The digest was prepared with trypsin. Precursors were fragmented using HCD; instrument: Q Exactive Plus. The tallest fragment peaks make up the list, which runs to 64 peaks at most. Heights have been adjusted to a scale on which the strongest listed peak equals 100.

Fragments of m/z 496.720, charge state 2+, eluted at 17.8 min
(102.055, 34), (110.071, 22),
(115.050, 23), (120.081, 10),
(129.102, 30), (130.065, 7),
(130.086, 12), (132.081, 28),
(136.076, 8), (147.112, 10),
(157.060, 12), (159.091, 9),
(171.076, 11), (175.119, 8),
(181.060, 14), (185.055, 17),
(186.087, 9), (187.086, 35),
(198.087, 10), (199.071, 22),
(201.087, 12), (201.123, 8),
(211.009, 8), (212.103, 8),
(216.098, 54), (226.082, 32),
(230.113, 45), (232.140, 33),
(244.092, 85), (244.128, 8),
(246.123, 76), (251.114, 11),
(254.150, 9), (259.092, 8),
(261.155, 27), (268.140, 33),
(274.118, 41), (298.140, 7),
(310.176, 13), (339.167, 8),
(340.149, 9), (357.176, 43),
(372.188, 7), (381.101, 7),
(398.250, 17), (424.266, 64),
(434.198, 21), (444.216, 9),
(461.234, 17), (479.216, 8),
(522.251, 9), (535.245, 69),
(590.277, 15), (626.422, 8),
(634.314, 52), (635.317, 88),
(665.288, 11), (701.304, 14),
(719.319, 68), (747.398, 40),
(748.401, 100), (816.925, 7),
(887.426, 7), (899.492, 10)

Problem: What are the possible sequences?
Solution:
* SWEEAENK (99%)

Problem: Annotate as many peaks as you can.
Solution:
  102.055 imm E
  129.102 y1-H2O
  130.086 y1-NH3
  147.112 y1
  159.091 imm W
  244.128 y2-NH3
  246.123 a2
  261.155 y2
  274.118 b2
  372.188 y3-H2O
  461.234 y4
  590.277 y5
  701.304 y6-H2O
  719.319 y6

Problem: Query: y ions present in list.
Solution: y1, y2, y4, y5 and y6.